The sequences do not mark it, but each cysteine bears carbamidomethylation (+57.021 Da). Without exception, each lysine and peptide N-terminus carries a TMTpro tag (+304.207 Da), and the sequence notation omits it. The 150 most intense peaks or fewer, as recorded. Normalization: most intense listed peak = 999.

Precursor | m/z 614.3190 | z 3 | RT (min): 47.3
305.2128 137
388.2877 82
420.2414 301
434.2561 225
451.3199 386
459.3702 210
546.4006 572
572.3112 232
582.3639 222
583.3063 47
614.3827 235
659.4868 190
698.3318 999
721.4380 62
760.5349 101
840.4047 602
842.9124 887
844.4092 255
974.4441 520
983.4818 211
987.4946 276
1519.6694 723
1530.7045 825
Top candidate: DYDFEERMK (prob. 99%)
Calculated mass: 1839.9322 Da
Intensity explained: 38%
Cleavages seen: 6 of 8
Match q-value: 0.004
Protein's organism: Homo sapiens
Order not fixed by the main ion series: F4-E5, E6-R7
Fragment matches: 305.2128 [whole tag], 420.2414 [b1], 434.2561 [y4^2], 451.3199 [y1], 572.3112 [y6^2], 582.3639 [y2], 583.3063 [b2], 698.3318 [b3], 721.4380 [y3-17], 974.4441 [b5]

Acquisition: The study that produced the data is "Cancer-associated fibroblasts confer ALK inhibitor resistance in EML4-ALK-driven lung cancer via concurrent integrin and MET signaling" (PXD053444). The specimen is from Homo sapiens. The study asks how cancer-associated fibroblasts make EML4-ALK-driven non-small cell lung cancer cells resistant to ALK kinase inhibitors. Cell-type-specific labelling with amino acid precursors (CTAP) was combined with TMTpro 16-plex expression proteomics to compare cancer cells in monoculture and in coculture with fibroblasts, treated with vehicle (DMSO) or an ALK inhibitor, with 4 replicates each. All runs here are high-pH fractions of one multiplexed pool. Sample conditions: run type: fraction series; extract: whole proteome (no phospho-enrichment); tmt channels: vehicle (DMSO) or ALK inhibitor (AL1), monoculture or coculture with fibroblasts, 4 replicates each; fraction: 09. The peptides come from proteins digested with trypsin. Tandem mass spectra were obtained on Q Exactive.